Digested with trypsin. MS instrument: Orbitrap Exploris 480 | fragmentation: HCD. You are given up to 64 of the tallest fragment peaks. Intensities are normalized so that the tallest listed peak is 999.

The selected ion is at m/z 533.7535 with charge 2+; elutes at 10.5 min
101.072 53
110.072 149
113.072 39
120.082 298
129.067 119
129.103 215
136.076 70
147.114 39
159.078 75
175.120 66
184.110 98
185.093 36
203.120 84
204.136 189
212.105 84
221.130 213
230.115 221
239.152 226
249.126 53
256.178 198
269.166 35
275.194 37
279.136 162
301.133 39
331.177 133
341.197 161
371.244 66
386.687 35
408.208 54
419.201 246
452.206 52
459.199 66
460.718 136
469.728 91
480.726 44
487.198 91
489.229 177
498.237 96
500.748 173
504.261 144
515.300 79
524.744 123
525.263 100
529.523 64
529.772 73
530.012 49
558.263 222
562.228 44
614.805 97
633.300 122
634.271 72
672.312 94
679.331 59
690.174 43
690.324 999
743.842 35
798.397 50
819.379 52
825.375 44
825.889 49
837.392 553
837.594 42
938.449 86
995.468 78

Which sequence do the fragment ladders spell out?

The 2+ precursor ion, m/z 533.7535, has neutral mass 1065.492 Da.

For the y series, read from the C-terminus and start from water plus a proton (19.018):
y1 147.114: +128.096 = K
y2 204.136: +57.022 = G
y3 341.197: +137.061 = H
y4 504.261: +163.064 = Y
y5 633.300: +129.039 = E
y6 690.324: +57.024 = G
y7 837.392: +147.068 = F
y8 938.449: +101.057 = T
y9 995.468: +57.019 = G
From the last y ion to the whole peptide (MH+): 71.03 = A

b series, read from the N-terminus, starting from a proton (1.007):
b? 129.067: +128.060 = a gap that fits Q, or A + G (order open)
b? 230.115: +101.048 = T

It matches AGTFGEYHGK, which is 1065.488 Da by calculation.

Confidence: 0.99
Interpreted peaks: 147.114 [y1 +K], 204.136 [y2 +G], 341.197 [y3 +H], 504.261 [y4 +Y], 633.300 [y5 +E], 690.324 [y6 +G], 837.392 [y7 +F], 419.201 [y7²⁺], 938.449 [y8 +T], 469.728 [y8²⁺], 995.468 [y9 +G], 498.237 [y9²⁺], 129.067 [b2 +AG], 230.115 [b3 +T], 129.103 [y1-H2O], 672.312 [y6-H2O], 819.379 [y7-H2O], 460.718 [y8-H2O²⁺], 489.229 [y9-H2O²⁺], 212.105 [b3-H2O], 101.072 [a2], 524.744 [prec-H2O²⁺], 159.078 [internal GT], 221.130 [internal TF-CO], 249.126 [internal TF], 301.133 [internal YH], 487.198 [internal GEYH], 110.072 [Imm-H], 120.082 [Imm-F], 136.076 [Imm-Y]